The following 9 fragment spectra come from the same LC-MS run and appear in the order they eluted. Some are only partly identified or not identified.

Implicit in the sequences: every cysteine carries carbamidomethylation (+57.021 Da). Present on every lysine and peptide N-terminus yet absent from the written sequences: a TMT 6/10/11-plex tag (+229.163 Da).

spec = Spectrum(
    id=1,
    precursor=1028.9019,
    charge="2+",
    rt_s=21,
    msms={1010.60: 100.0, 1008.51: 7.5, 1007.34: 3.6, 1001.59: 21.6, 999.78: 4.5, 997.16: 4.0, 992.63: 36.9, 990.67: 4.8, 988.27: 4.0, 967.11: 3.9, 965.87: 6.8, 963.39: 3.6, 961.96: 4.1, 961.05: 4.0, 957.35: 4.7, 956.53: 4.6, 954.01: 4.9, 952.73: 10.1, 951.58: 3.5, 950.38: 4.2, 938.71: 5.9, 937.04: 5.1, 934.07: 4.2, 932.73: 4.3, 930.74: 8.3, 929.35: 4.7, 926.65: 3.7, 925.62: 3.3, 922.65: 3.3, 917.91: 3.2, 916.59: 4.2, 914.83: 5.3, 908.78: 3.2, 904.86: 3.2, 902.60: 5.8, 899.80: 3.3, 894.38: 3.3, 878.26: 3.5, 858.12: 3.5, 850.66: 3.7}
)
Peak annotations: -
Assignment: unassigned

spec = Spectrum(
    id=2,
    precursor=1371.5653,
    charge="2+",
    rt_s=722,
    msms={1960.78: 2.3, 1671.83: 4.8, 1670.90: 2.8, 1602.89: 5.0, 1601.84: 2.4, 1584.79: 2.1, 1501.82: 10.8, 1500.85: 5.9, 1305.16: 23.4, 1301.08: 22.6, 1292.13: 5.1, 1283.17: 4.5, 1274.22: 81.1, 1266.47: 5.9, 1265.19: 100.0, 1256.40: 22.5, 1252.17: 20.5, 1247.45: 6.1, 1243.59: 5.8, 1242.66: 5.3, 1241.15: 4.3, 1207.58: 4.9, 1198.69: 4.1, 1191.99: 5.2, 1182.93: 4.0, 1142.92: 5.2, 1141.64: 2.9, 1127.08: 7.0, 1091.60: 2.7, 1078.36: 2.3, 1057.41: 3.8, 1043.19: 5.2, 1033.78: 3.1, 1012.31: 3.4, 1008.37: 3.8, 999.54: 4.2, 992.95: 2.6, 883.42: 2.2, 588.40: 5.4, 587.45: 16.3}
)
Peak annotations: 587.45 -> b1, 883.42 -> b4, 1141.64 -> b6, 1305.16 -> b18++, 1043.19 -> y9-H2O, 1274.22 -> y11-NH3, 1960.78 -> y17-H3PO4, 1670.90 -> b11-H3PO4, 1091.60 -> b15-H3PO4++, 1127.08 -> b16-H3PO4++, 1256.40 -> b18-H3PO4++, 588.40 -> b1 M+1
Assignment: KPAQEET[+79.9663]EETSSQES[+79.9663]AEED (confidence 40%); or KPAQEETEET[+79.9663]SSQES[+79.9663]AEED (confidence 30%); or KPAQEETEETS[+79.9663]SQES[+79.9663]AEED (confidence 10%); or KPAQEET[+79.9663]EETSS[+79.9663]QESAEED (confidence 5%); or something unlisted (confidence 15%)
The peaks do not settle the modification site.

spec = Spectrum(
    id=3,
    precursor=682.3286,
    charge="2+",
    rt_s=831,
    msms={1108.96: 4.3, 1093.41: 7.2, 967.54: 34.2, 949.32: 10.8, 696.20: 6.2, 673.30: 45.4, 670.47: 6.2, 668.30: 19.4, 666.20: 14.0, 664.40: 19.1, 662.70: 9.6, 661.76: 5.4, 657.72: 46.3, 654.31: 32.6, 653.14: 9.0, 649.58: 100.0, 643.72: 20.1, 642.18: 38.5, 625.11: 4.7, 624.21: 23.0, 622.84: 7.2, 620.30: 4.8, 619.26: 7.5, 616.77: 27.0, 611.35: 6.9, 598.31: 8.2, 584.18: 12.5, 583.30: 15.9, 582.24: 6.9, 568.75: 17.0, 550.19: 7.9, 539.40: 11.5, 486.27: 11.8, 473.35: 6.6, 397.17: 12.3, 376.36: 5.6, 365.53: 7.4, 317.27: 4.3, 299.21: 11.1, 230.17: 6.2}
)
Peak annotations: 376.36 -> y1, 539.40 -> y2, 668.30 -> y3, 967.54 -> y6, 397.17 -> b1, 696.20 -> b4, 598.31 -> b4-H3PO4, 673.30 -> p-H2O++
Assignment: S[+79.9663]PSDEYK (confidence 98%)
Formula: C51[13C]8H93N10[15N]2O22P; Precursor error: -3.5 ppm; Bond coverage: 4 of 6; Order not fixed by the main ion series: P2-D4

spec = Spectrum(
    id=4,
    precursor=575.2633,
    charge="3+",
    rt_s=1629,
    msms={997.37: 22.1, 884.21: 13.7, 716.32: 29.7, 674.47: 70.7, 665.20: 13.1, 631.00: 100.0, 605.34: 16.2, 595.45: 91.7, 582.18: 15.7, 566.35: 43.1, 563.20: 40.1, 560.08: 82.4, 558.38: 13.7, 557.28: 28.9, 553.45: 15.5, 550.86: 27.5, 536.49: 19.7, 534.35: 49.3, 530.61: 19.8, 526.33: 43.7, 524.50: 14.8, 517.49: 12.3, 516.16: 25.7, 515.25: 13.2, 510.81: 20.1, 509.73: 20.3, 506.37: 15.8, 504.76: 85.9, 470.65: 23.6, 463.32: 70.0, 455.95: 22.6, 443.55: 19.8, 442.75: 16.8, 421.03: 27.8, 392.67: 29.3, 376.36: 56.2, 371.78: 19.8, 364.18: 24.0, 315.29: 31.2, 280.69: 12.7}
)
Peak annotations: -
Assignment: unknown

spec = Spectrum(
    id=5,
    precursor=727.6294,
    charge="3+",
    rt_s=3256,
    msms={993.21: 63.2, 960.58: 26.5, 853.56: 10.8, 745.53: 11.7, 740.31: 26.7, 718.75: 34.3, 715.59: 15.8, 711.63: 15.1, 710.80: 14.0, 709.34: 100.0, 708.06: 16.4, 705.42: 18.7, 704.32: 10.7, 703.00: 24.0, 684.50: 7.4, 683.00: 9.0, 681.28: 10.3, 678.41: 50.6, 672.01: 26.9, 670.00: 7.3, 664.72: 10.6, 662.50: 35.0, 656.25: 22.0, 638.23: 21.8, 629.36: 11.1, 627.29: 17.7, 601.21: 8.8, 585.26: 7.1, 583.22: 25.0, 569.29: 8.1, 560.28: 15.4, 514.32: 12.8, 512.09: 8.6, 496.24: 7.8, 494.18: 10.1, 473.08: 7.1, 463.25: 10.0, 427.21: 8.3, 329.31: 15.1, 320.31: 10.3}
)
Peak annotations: 664.72 -> y10++, 514.32 -> b3, 627.29 -> b4, 740.31 -> b5, 853.56 -> b6, 709.34 -> b10++, 496.24 -> b3-H2O
Assignment: GQVIIIS[+79.9663]DS[+79.9663]DDDDDER (confidence 35%); or something unlisted (confidence 65%)

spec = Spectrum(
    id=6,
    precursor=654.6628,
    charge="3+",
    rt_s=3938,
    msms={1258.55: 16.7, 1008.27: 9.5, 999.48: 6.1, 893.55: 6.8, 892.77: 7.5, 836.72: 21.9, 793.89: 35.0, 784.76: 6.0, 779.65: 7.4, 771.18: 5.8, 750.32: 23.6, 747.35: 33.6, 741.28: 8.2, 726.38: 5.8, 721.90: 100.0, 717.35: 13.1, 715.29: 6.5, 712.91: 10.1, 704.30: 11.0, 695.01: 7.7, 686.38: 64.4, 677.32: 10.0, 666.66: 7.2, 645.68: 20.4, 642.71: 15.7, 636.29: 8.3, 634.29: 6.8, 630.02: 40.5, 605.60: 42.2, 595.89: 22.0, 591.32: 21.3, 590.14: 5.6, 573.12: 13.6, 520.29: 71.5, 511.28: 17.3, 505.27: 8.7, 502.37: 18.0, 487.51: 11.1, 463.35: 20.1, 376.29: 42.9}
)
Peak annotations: 520.29 -> y4, 591.32 -> y5, 704.30 -> y6, 376.29 -> y9+++, 695.01 -> y11++, 487.51 -> b6++, 1258.55 -> b8, 630.02 -> b8++, 686.38 -> b9++, 721.90 -> b10++, 677.32 -> b9-H2O++, 712.91 -> b10-H2O++, 502.37 -> y4-H2O or y12+++
Assignment: TQDDM[+15.9949]HVWLAPFTR (confidence 75%); or something unlisted (confidence 25%)

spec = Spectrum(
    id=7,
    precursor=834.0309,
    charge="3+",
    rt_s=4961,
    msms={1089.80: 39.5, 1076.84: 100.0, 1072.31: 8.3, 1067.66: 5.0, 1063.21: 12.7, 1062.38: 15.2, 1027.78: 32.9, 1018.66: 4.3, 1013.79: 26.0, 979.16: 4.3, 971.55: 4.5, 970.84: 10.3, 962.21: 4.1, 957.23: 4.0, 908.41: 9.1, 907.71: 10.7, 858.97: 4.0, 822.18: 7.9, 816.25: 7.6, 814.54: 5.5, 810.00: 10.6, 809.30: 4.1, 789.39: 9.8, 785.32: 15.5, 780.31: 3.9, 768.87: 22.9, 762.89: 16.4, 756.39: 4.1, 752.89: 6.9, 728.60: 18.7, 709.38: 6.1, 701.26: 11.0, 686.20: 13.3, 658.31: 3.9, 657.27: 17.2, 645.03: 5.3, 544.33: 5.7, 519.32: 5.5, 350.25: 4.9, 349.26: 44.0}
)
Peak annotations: 349.26 -> y3, 519.32 -> y5, 686.20 -> y6, 979.16 -> y18++, 544.33 -> b3, 728.60 -> b5, 785.32 -> b6, 1072.31 -> b9, 645.03 -> b11++, 907.71 -> b15++, 1076.84 -> b18++, 701.26 -> y7-H3PO4, 809.30 -> y15-H3PO4++, 709.38 -> b12-H2O++, 752.89 -> b13-H3PO4++, 970.84 -> b17-H3PO4++, 1027.78 -> b18-H3PO4++, 657.27 -> b4 or y11++, 350.25 -> y3 M+1
Assignment: NSLLAGGDDDTM[+15.9949]S[+79.9663]VIS[+79.9663]GISSR (confidence 50%); or NSLLAGGDDDT[+79.9663]M[+15.9949]SVIS[+79.9663]GISSR (confidence 30%); or NSLLAGGDDDTM[+15.9949]S[+79.9663]VISGISS[+79.9663]R (confidence 5%); or NSLLAGGDDDTM[+15.9949]S[+79.9663]VISGIS[+79.9663]SR (confidence 5%)
The peaks do not settle the modification site.

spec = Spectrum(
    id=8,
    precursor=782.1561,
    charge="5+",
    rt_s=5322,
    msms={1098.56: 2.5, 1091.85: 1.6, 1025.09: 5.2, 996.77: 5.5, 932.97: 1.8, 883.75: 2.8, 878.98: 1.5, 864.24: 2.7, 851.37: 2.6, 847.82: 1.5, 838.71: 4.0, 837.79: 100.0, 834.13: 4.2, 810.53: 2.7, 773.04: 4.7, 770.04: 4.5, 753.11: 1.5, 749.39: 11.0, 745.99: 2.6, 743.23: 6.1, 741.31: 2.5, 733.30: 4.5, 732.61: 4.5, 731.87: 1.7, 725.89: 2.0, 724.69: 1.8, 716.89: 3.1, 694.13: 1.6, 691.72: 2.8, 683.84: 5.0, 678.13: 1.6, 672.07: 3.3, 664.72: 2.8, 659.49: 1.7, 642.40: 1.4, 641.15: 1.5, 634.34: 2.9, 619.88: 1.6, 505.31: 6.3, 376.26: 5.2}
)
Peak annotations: 376.26 -> y1, 505.31 -> y2, 634.34 -> y3, 683.84 -> y9++, 745.99 -> b9++, 810.53 -> b10++, 996.77 -> b14++, 1025.09 -> b15++, 1098.56 -> b16++
Assignment: QGVDDIEKFEDEGAGFEESS[+79.9663]ETGDYEEK (confidence 35%); or QGVDDIEKFEDEGAGFEES[+79.9663]SETGDYEEK (confidence 25%); or QGVDDIEKFEDEGAGFEESSET[+79.9663]GDYEEK (confidence 15%); or QGVDDIEKFEDEGAGFEESSETGDY[+79.9663]EEK (confidence 15%)
The peaks do not settle the modification site.

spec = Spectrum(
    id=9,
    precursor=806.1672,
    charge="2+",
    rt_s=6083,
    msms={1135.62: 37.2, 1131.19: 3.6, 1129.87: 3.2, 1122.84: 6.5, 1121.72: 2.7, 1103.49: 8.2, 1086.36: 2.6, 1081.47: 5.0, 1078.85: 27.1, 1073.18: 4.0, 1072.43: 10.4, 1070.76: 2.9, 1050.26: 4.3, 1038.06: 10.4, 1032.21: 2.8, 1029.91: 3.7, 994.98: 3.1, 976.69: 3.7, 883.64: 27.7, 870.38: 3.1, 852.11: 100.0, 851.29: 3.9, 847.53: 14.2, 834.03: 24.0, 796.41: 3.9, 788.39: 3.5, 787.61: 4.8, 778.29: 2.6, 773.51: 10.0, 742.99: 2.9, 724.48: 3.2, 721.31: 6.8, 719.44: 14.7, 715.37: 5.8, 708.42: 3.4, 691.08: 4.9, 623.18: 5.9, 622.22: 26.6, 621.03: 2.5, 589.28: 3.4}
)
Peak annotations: -
Assignment: no confident match

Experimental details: The sample derives from Homo sapiens. Conditions of this sample: strain: HEK293T; material: cells; extract: phosphopeptide enrichment (Fe-NTA); fraction: 3. The protease used was trypsin. Which instrument and fragmentation? Orbitrap Fusion Lumos and CID. Low-resolution MS/MS; allow 0.5 m/z on fragment masses.